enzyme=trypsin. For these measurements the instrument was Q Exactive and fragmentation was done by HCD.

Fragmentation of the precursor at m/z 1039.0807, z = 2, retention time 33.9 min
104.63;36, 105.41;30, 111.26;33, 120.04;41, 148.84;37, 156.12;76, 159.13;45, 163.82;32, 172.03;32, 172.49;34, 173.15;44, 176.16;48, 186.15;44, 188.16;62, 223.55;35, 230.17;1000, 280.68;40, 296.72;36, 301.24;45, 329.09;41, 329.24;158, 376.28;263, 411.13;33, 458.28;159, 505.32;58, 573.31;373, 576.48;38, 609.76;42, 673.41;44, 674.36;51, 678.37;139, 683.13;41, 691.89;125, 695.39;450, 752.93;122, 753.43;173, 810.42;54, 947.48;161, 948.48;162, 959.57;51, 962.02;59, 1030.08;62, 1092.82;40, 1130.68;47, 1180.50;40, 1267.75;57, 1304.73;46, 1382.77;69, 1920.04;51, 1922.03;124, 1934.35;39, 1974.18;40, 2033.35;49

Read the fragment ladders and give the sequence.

Precursor record: m/z 1039.0807 | charge 2+ | neutral mass 2076.147 Da.

y series, read from the C-terminus, beginning at water plus a proton (19.018):
y1 376.28: +357.26 = K(+229.16)
y2 505.32: +129.04 = E
y3 695.39: +190.07 = W(+3.99)
y4 810.42: +115.03 = D
y5 947.48: +137.06 = H
y6 1304.73: +357.25 = K(+229.16)
Spacing between the final y ion and MH+: 772.42 = a gap (residues unknown)

The b series goes from the N-terminus, and its starting value is a proton (1.007):
b1 329.24: +328.23 = V with the terminal +229.16
b2 458.28: +129.04 = E
b3 573.31: +115.03 = D
b4 674.36: +101.05 = T
b6 1130.68: +456.32 = perhaps K(+229.16) + V (order unknown)
b7 1267.75: +137.07 = H
b8 1382.77: +115.02 = D
Remaining mass between the last b ion and MH+ - H2O: 676.37 = a gap (residues unknown)

Across the two ladders, b 674.36 to the complement of y 1304.73: 99.07 = V

Peptide matched to the spectrum: [+229.1629]-VEDTVK[+229.1629]HDW[+3.9949]EK[+229.1629], computed mass 2076.146 Da.

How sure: 90%
Fragment ions:
376.28 → y1
505.32 → y2
695.39 → y3
810.42 → y4
947.48 → y5
1304.73 → y6
752.93 → y8^2
329.24 → b1
458.28 → b2
573.31 → b3
674.36 → b4
1130.68 → b6
1267.75 → b7
1382.77 → b8
691.89 → b8^2
678.37 → y3-17
301.24 → a1
1030.08 → p-18^2
673.41 → DTVK[+229.1629] internal
230.17 → cleaved tag
753.43 → y8^2 13C
948.48 → y5 13C